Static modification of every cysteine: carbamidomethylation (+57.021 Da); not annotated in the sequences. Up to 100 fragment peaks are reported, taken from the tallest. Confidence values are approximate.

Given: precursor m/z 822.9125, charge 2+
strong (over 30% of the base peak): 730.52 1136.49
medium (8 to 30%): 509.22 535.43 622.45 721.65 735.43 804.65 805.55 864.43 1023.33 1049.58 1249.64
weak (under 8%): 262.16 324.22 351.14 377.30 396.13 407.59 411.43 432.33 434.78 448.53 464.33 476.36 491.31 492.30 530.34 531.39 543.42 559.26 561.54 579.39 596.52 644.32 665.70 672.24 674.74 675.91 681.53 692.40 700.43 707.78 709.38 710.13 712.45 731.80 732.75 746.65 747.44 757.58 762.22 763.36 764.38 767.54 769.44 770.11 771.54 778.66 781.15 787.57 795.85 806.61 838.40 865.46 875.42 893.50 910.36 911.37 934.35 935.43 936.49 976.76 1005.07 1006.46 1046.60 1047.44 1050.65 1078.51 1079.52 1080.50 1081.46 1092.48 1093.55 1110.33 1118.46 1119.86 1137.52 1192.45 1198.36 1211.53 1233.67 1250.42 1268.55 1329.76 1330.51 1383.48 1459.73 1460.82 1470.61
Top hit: GQPLISNAELSSADSR (confidence 99%)
Mods: none
Chemical formula: C67H113N21O27
Precursor error: -0.6 ppm
Bonds covered: 11 of 15
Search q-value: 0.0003
Taxon: Oryza sativa
Neutral mass: 1643.810 Da
Order not fixed by the main ion series: G1-Q2, P3-L4, S12-A13, S15-R16
Interpreted peaks:
262.16	y2
535.43	y5
622.45	y6
735.43	y7
864.43	y8
935.43	y9
1049.58	y10
1136.49	y11
1249.64	y12
1459.73	y14
730.52	y14 2+
396.13	b4
509.22	b5
596.52	b6
910.36	b9
1023.33	b10
1268.55	b13
1383.48	b14
1118.46	y11-H2O
721.65	y14-H2O 2+
491.31	b5-H2O
492.30	b5-NH3
692.40	b7-H2O
763.36	b8-H2O
764.38	b8-NH3
893.50	b9-NH3
1006.46	b10-NH3
1093.55	b11-NH3
865.46	y8 13C
911.37	b9 13C
936.49	y9 13C
1050.65	y10 13C
1137.52	y11 13C
1460.82	y14 13C

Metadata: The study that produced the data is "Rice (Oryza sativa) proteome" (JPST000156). The sample was sourced from Oryza sativa. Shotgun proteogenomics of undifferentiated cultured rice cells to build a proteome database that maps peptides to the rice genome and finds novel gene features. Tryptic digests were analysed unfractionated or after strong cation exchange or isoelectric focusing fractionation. Sample conditions: material: undifferentiated cultured cells; extract: tryptic digest. Digestion: trypsin. Recorded on LTQ Orbitrap. Fragments were measured at unit resolution, so match them within 0.5 m/z.